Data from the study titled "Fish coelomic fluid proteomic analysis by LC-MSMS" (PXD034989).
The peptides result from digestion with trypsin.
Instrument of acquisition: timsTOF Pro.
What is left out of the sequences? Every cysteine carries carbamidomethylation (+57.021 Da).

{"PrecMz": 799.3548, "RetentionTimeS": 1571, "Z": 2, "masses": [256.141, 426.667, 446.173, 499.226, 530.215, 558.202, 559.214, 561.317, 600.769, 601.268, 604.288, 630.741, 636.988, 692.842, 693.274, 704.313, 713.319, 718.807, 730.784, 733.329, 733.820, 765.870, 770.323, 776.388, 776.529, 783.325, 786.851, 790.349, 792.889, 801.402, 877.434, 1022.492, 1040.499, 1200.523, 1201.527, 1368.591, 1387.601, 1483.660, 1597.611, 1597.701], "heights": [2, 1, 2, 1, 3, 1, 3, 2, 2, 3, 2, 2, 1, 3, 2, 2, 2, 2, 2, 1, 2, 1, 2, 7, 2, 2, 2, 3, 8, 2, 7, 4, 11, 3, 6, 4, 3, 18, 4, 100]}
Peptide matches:
  GGPWCYTTDQEKR: very likely
PTMs: only the fixed ones
Calculated monoisotopic mass: 1596.6991 Da
Precursor mass error: -2.5 ppm
Bond coverage: 5 of 12
Precursor neutral mass: 1596.695 Da
Residues the ladder does not order: P3-W4, T8-R13
Annotated peaks: 600.769 (y9^2) | 733.329 (y11-H2O^2) | 733.820 (y11-NH3^2) | 776.388 (y6) | 790.349 (p-H2O^2) | 877.434 (y7) | 1022.492 (y8-H2O) | 1040.499 (y8) | 1200.523 (y9) | 1368.591 (y10-H2O) | 1483.660 (y11) | 1597.701 (p)